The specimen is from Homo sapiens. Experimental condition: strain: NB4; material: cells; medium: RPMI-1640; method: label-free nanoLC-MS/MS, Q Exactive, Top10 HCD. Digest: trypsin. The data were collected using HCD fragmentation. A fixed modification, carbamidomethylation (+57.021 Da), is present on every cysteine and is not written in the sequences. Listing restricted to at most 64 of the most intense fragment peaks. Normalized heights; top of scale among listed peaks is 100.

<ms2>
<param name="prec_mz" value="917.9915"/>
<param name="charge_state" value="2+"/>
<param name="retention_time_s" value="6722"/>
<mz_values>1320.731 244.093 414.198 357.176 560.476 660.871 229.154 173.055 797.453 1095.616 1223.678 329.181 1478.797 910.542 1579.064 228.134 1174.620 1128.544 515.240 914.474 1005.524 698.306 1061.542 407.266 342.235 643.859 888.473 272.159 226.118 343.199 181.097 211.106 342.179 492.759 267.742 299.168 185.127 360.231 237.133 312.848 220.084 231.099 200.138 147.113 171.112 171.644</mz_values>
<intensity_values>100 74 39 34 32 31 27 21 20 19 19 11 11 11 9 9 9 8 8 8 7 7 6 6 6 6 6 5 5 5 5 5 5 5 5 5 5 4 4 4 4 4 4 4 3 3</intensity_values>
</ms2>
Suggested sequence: (carb)-EALGTPGAANLYQVFIK
Confidence: high, 99%
Other contenders: none
Mods: carbamylation on the N-terminus | Calculated monoisotopic mass: 1833.9625 Da | Intensity explained: 71% | Cleavages seen: 11 of 16 | Residues whose order the peaks leave open: G7-A8, A9-N10, Y12-V14, F15-I16
Peak identities: 147.113 -> y1, 171.112 -> int. LG, 173.055 -> b1, 185.127 -> int. AL, 200.138 -> int. NL-CO, 226.118 -> int. PGA, 228.134 -> int. NL, 244.093 -> b2, 272.159 -> int. LGT, 329.181 -> a3, 343.199 -> int. ALGT, 357.176 -> b3, 360.231 -> int. VFI, 407.266 -> y3, 414.198 -> b4, 515.240 -> b5, 660.871 -> y12^2, 797.453 -> y6, 910.542 -> y7, 1095.616 -> y9, 1223.678 -> y11, 1320.731 -> y12, 1478.797 -> y14